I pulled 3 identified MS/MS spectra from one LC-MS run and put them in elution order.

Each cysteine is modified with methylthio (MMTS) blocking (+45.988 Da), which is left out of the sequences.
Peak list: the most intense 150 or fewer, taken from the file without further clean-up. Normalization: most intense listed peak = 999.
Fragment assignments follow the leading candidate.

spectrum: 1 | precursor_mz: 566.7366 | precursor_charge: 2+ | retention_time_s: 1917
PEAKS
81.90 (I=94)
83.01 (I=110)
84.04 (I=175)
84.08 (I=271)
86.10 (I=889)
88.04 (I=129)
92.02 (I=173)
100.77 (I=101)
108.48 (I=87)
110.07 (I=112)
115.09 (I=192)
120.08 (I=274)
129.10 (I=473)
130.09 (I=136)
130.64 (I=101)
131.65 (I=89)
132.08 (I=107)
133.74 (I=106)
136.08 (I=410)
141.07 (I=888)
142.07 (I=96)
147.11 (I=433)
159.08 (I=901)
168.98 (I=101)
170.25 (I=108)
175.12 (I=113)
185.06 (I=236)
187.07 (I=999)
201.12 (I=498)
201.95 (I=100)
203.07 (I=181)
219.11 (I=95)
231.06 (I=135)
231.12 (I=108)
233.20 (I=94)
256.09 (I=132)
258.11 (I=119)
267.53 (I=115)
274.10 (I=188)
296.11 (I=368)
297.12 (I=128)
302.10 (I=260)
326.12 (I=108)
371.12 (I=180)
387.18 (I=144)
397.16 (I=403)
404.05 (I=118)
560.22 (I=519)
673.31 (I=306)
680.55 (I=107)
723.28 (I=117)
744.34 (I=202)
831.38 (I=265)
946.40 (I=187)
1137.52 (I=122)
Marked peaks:
84.08	immonium K-NH3
86.10	immonium L/I
88.04	immonium D
129.10	y1-H2O
130.09	y1-NH3
136.08	immonium Y
147.11	y1
159.08	a2
185.06	int. DS-H2O
187.07	b2
203.07	int. DS
231.06	int. DD
274.10	a3
296.11	y2
297.12	y2 iso1
302.10	b3
371.12	b4-H2O
387.18	int. DSAI
397.16	y3
560.22	y4
673.31	y5
744.34	y6
831.38	y7
946.40	y8
Matches:
#1 ADDSAIYTCK	99%
Theoretical neutral mass: 1131.4576 Da; Protein's organism: Diaphorina citri

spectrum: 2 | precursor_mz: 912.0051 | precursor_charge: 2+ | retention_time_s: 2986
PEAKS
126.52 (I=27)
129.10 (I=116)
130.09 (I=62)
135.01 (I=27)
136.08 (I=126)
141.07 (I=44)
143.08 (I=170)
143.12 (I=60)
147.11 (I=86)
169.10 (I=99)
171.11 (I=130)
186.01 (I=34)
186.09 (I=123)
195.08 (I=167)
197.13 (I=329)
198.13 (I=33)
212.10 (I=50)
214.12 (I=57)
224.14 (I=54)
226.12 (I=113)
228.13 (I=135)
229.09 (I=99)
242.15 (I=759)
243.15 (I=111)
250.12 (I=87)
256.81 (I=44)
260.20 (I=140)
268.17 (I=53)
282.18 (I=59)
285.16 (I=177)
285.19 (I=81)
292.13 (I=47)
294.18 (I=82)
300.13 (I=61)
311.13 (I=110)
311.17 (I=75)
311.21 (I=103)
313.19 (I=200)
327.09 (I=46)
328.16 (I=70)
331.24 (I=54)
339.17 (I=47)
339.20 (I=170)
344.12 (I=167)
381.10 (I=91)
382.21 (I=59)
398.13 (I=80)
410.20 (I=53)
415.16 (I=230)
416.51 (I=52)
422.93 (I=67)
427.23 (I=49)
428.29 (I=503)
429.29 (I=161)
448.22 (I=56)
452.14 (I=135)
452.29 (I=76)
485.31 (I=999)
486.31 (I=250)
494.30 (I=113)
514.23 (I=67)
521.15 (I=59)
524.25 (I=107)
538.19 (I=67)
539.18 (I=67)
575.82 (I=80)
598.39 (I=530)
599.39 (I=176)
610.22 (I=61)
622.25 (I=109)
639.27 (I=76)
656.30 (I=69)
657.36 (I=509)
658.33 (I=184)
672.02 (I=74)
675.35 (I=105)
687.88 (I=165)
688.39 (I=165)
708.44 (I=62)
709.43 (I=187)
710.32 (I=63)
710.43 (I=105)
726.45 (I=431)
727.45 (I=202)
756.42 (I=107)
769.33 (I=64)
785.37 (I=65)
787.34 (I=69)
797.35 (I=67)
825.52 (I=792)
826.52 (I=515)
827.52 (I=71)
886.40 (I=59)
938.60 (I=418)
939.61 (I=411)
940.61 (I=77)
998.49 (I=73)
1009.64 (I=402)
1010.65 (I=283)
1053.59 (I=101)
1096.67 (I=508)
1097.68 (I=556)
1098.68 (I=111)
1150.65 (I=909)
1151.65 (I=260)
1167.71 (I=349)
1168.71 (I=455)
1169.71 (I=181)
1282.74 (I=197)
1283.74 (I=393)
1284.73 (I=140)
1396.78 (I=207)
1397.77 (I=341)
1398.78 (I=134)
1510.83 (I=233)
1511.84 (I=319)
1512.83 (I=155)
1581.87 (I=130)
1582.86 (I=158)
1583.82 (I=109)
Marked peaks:
129.10	y1-H2O
130.09	y1-NH3
143.08	b2
143.12	int. AV-CO
147.11	y1
169.10	int. PA
171.11	int. AV
186.09	int. AN
224.14	b3-H2O
226.12	int. GPA
228.13	int. VQ
229.09	int. NN
242.15	b3
243.15	b3 iso1
260.20	y2
268.17	int. LGP
282.18	int. PAL
285.16	int. VAN
285.19	a4
300.13	int. ANN
313.19	b4
331.24	y3
339.20	int. LGPA
344.12	int. NND
410.20	b5-NH3
415.16	int. ANND
427.23	b5
428.29	y4
429.29	y4 iso1
485.31	y5
486.31	y5 iso1
524.25	b6-NH3
598.39	y6
599.39	y6 iso1
639.27	b7-NH3
656.30	b7
709.43	y7-NH3
710.32	b8-NH3
710.43	y7-NH3 iso1
726.45	y7
727.45	y7 iso1
797.35	b9-NH3
825.52	y8
826.52	y8 iso1
827.52	y8 iso2
938.60	y9
939.61	y9 iso1
940.61	y9 iso2
998.49	b11
1009.64	y10
1010.65	y10 iso1
1096.67	y11
1097.68	y11 iso1
1098.68	y11 iso2
1167.71	y12
1168.71	y12 iso1
1169.71	y12 iso2
1282.74	y13
1396.78	y14
1510.83	y15
1511.84	y15 iso1
1512.83	y15 iso2
1581.87	y16
1582.86	y16 iso1
Matches:
#1 AAVANNDASAIVQLGPALK	99%
Theoretical neutral mass: 1821.9949 Da; Protein's organism: Diaphorina citri

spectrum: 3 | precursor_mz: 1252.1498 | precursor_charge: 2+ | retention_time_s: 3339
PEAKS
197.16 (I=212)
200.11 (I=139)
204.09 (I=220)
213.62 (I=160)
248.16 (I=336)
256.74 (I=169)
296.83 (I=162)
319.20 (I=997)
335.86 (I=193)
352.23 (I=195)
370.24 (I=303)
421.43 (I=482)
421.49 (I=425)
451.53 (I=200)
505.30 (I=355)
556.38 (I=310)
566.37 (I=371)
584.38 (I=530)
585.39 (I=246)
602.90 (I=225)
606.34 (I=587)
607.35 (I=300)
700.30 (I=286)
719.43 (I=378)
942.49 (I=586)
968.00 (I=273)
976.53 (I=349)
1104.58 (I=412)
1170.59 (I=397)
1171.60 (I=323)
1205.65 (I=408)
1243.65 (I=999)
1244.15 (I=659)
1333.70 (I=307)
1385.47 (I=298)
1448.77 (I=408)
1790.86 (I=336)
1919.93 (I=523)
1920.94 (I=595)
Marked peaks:
248.16	y2
319.20	y3
352.23	b3-H2O
370.24	b3
505.30	y5
566.37	b5-H2O
584.38	b5
585.39	b5 iso1
606.34	y6
607.35	y6 iso1
719.43	y7
942.49	b8
976.53	y9
1104.58	y10
1170.59	b10
1171.60	b10 iso1
1205.65	y11
1243.65	prec-NH3++
1244.15	prec-NH3++ iso1
1333.70	y12
1790.86	y16
1919.93	y17
1920.94	y17 iso1
Matches:
#1 KIQTIENDLDQTQEQLTSVATK	99%
Theoretical neutral mass: 2502.2813 Da; Protein's organism: Diaphorina citri

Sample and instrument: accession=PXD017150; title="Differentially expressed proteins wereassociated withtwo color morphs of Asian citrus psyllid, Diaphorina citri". The sample was obtained from Diaphorina citri. Peptides were produced with trypsin as the protease. Acquisition instrument: Q Exactive.